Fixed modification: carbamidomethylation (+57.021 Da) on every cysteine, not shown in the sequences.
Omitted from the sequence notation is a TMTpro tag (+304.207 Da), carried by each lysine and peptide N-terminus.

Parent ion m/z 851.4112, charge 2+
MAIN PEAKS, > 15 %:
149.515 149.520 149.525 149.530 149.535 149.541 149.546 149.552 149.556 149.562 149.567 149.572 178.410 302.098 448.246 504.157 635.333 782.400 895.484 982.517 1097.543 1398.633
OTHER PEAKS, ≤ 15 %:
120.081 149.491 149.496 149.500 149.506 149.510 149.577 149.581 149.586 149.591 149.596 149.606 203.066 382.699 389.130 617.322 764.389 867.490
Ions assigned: 635.333 b4; 782.400 b5; 895.484 b6; 982.517 b7; 1097.543 b8; 1398.633 b11; 617.322 b4-H2O; 764.389 b5-H2O; 867.490 a6; 302.098 internal DAD; 389.130 internal SDAD; 120.081 immonium F
Interpretation: DGGTFISDADDVVS
Confidence in the match: 90%
Elemental formula: C66[13C]7H113N15[15N]2O29
Error: +0.8 ppm
Intensity explained: 33%
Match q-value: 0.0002
From protein: Protein IWS1 homolog (IWS1, Q96ST2)
Residues: 548-561
Taxon: Homo sapiens
Neutral mass: 1700.808 Da
Peptide ends: one end was not made by the enzyme

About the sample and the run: The sample analysed here came from Homo sapiens. Recorded for this sample: strain: HCT116; material: cell lysate; extract: soluble fraction after 48-58 °C heat gradient; multiplexed treatments: water control, O-acetyl-ADP-ribose, ADP-ribose, nicotinamide, NAD, AMP (1 mM each). Digestion: trypsin. The measurements used Orbitrap Fusion Lumos as the mass spectrometer and HCD for fragmentation.